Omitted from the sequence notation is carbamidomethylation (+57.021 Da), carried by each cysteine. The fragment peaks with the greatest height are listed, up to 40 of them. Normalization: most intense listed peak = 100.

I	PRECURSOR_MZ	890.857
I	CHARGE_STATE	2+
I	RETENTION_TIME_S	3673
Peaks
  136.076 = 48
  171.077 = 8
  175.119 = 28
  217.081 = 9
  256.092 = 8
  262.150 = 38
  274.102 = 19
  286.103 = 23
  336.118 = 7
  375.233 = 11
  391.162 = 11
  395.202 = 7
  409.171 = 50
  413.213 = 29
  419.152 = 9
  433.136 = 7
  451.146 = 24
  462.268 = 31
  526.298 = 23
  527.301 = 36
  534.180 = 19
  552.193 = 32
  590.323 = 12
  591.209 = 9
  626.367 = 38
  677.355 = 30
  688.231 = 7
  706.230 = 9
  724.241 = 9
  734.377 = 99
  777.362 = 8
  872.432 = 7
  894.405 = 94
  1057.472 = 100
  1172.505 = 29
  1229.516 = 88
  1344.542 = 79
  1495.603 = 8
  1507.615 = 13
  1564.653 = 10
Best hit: TN[Deamidated]GYDGDYCGSQSLSR (98%)
Molecular formula: C71H105N21O31S
Calculated mass: 1779.7006 Da
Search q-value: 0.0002
Peaks accounted for:
136.08	imm. Y
175.12	y1+
217.08	b2+
256.09	b3-H2O+
262.15	y2+
274.10	b3+
336.12	int N[Deamidated]GY
375.23	y3+
419.15	b4-H2O+
451.15	int N[Deamidated]GYD
462.27	y4+
534.18	b5-H2O+
552.19	b5+
590.32	y5+
591.21	b6-H2O+
677.36	y6+
706.23	b7-H2O+
724.24	b7+
734.38	y7+
894.41	y8+
1057.47	y9+
1172.51	y10+
1229.52	y11+
1344.54	y12+
1507.62	y13+

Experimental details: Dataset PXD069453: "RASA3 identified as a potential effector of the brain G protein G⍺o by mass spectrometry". Taxon: Mus musculus. Conditions of this sample: material: whole brain lysate immunoprecipitate; treatment: anti-Gαo IP, GTPγS; dose: 100 µM nucleotide; extract: gel plug in-gel tryptic digest. The digesting enzyme was trypsin. The instrument was Q Exactive Plus.